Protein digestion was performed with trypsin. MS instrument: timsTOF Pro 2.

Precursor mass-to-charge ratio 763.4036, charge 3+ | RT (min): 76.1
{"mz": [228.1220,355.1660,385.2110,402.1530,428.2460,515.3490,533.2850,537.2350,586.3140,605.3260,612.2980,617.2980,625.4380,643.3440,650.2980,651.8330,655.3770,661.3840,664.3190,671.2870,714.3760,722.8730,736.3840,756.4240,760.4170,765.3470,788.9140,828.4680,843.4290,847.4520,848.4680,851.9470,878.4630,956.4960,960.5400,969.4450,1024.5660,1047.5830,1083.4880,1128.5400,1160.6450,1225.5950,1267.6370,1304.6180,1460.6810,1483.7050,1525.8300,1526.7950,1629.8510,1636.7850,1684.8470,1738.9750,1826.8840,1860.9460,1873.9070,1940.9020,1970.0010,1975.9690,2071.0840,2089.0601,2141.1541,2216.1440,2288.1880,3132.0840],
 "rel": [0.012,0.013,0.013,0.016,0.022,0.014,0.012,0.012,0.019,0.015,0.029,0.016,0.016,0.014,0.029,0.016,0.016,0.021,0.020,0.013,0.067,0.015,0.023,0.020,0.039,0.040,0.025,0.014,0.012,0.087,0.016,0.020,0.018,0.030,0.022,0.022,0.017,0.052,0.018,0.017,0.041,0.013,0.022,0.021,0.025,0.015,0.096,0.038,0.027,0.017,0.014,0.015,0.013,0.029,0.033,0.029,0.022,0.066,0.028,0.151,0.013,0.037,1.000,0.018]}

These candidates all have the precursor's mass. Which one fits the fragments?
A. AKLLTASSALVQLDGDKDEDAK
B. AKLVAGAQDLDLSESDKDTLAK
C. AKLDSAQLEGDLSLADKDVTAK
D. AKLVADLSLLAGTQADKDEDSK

Answer: C, AKLDSAQLEGDLSLADKDVTAK. Count of matched b and y ions: 3 for A, 3 for B, 18 for C and 2 for D.

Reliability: 99%
Assigned peaks:
ion	m/z
y5	533.2850
y6	661.3840
y8	847.4520
y9	960.5400
y10	1047.5830
y11	1160.6450
y16²⁺	851.9470
y18	1860.9460
y19	1975.9690
y20	2089.0601
b4	428.2460
b6	586.3140
b7	714.3760
b9	956.4960
b11	1128.5400
b17²⁺	878.4630
b19	1970.0010
b20	2071.0840
y14-NH3²⁺	722.8730
y16-H2O	1684.8470
y16-NH3²⁺	843.4290
prec	2288.1880